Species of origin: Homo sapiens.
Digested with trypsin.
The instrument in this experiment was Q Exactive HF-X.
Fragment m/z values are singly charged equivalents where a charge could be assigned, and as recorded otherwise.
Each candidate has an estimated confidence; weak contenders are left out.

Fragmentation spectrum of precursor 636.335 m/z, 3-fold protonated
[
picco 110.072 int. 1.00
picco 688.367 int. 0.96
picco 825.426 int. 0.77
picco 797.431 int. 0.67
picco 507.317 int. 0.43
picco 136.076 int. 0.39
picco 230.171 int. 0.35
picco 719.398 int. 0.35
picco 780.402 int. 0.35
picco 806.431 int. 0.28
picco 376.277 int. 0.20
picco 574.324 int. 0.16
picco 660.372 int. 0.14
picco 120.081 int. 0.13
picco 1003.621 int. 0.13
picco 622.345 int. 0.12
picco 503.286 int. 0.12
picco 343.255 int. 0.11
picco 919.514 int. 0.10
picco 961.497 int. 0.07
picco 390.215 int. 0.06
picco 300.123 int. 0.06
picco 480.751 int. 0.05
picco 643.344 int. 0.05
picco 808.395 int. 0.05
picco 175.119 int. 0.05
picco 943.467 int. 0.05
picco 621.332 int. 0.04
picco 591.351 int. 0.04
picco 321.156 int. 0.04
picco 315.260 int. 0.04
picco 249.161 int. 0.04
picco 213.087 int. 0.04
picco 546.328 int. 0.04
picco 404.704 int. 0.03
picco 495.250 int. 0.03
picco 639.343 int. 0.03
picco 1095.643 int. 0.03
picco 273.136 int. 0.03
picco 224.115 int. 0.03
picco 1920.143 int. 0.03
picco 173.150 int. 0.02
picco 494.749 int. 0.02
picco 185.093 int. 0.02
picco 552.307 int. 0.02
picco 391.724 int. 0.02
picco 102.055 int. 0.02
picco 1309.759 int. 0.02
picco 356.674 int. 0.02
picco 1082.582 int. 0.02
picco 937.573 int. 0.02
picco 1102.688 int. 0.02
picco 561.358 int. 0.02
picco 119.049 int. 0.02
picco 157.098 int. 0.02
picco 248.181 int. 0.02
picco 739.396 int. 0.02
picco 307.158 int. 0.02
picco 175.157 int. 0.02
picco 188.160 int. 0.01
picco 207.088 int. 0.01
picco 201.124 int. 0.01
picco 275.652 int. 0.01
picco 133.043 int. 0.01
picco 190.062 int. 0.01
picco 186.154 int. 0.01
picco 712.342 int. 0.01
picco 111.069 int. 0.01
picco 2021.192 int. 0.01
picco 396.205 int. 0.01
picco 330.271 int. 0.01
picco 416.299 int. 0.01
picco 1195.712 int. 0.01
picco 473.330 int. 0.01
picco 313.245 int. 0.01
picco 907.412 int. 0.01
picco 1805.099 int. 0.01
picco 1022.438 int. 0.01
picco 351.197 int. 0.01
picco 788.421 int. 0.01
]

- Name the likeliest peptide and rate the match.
  (+229.16)-IC(+57.02)ANHYISPDMK(+229.16)
Assignment confidence: near certain, 99%
Next best: none found

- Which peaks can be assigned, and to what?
  376.277 (y1), 507.317 (y2), 622.345 (y3), 719.398 (y4), 806.431 (y5), 919.514 (y6), 1082.582 (y7), 343.255 (b1), 503.286 (b2), 574.324 (b3), 688.367 (b4), 825.426 (b5), 494.749 (b6²⁺), 351.197 (y4-H2O²⁺), 788.421 (y5-H2O), 808.395 (b5-NH3), 404.704 (b5-NH3²⁺), 315.260 (a1), 546.328 (a3), 660.372 (a4), 797.431 (a5), 157.098 (internal SP-CO), 185.093 (internal SP), 201.124 (internal IS), 213.087 (internal PD), 110.072 (Imm-H), 133.043 (Imm-C(cam)), 136.076 (Imm-Y), 230.171 (whole tag), 495.250 (b6²⁺ M+1)

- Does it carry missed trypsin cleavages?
  No, none.

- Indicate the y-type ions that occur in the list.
  y1, y2, y3, y4, y5, y6 and y7.